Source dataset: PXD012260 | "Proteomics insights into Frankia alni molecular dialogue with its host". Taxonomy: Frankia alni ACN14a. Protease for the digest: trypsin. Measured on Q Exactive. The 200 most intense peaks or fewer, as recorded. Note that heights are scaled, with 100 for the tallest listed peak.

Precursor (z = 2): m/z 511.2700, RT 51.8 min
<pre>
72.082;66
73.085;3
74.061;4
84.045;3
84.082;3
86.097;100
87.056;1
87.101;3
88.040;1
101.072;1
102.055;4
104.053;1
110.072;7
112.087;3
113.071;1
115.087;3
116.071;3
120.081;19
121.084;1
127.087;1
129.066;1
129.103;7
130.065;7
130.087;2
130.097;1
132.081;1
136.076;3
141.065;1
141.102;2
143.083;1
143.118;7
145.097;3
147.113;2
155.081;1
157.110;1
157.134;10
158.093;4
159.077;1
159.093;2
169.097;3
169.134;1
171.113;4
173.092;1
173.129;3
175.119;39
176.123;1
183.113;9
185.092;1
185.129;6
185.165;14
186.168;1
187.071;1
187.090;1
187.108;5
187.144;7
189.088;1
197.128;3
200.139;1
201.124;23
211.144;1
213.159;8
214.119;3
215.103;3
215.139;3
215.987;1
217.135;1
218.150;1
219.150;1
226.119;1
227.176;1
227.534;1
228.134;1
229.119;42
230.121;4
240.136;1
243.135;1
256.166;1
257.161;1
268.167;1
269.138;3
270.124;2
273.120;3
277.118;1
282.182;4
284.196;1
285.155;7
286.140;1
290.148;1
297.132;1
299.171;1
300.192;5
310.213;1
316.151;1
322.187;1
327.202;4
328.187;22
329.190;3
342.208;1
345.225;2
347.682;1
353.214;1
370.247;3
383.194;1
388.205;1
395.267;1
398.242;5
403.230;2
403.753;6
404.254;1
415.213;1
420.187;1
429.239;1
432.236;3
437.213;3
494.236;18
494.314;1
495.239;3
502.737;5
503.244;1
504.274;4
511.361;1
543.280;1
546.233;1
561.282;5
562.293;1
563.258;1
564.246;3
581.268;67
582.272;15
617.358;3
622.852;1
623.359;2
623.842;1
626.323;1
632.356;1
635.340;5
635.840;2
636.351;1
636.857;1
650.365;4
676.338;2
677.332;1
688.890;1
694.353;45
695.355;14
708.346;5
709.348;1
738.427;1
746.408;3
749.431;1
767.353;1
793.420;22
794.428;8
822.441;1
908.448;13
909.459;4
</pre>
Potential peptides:
1. LDVLSGFDR	99%
Chemical formula: C45H72N12O15 | Calculated mass: 1020.5240 Da | Error: +1.4 ppm | Matched intensity: 70% | Cleavages seen: 8 of 8 | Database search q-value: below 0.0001 | Protein match: Adenylosuccinate synthetase (purA, Q0RBA3) | Observed mass: 1020.525 Da | Residues the ladder does not order: none
Fragment annotation:
| m/z | ion |
|---|---|
| 72.082 | immonium V |
| 73.085 | immonium V M+1 |
| 86.097 | immonium L/I |
| 87.101 | immonium L/I M+1 |
| 88.040 | immonium D |
| 112.087 | immonium R-NH3 |
| 120.081 | immonium F |
| 121.084 | immonium F M+1 |
| 157.110 | y1-H2O |
| 158.093 | y1-NH3 |
| 175.119 | y1 |
| 176.123 | y1 M+1 |
| 185.165 | int(VL-CO) |
| 186.168 | int(VL-CO) M+1 |
| 187.108 | int(DV-CO) |
| 201.124 | a2 |
| 213.159 | int(VL) |
| 215.103 | int(DV) |
| 229.119 | b2 |
| 230.121 | b2 M+1 |
| 273.120 | y2-NH3 |
| 290.148 | y2 |
| 300.192 | a3 |
| 328.187 | b3 |
| 329.190 | b3 M+1 |
| 347.682 | y6++ |
| 388.205 | y7-H2O++ |
| 420.187 | y3-NH3 |
| 437.213 | y3 |
| 494.236 | y4 |
| 495.239 | y4 M+1 |
| 563.258 | y5-H2O |
| 564.246 | y5-NH3 |
| 581.268 | y5 |
| 582.272 | y5 M+1 |
| 676.338 | y6-H2O |
| 677.332 | y6-NH3 |
| 694.353 | y6 |
| 695.355 | y6 M+1 |
| 793.420 | y7 |
| 794.428 | y7 M+1 |
| 908.448 | y8 |
| 909.459 | y8 M+1 |